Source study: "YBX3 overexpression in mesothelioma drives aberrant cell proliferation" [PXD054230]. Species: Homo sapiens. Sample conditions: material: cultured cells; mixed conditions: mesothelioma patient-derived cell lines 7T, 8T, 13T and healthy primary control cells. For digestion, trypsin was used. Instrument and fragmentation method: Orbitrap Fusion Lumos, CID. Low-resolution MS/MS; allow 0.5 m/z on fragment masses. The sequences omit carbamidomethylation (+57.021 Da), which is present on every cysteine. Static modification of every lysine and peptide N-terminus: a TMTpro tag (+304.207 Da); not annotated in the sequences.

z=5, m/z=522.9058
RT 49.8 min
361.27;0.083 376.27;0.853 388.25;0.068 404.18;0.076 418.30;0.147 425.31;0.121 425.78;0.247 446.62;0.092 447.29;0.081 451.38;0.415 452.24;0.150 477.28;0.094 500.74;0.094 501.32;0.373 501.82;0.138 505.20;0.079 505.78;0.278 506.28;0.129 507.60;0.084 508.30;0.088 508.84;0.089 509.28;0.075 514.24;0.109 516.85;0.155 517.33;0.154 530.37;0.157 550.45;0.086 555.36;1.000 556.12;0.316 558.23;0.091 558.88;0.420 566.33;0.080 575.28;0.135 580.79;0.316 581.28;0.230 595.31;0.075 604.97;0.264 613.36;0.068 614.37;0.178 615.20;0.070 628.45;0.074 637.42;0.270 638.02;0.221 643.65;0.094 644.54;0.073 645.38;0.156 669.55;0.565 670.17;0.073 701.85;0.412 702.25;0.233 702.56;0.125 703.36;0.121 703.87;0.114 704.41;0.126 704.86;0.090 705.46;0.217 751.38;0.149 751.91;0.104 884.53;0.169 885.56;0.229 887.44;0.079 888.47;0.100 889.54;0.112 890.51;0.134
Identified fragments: 555.36 [b5 2+], 669.55 [b7 2+], 701.85 [y9 2+], 501.32 [y10 3+], 580.79 [y7 2+], 637.42 [y8 2+], 604.97 [b6 2+], 751.38 [y10 2+], 887.44 [y13 2+], 628.45 [y8-H2O 2+]
Peptide matches:
  TKDGVVEITGKHEER, probability 0.99
Modified residues: only the fixed ones
Calculated monoisotopic mass: 2609.4959 Da
Error: -1.2 ppm
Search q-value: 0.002
Protein match: Heat shock protein beta-1 (HSPB1, P04792)
Protein positions: 113-127
Organism: Homo sapiens
Precursor neutral mass: 2609.493 Da
Residues whose order the peaks leave open: T1-K2, D3-V5, T9-R15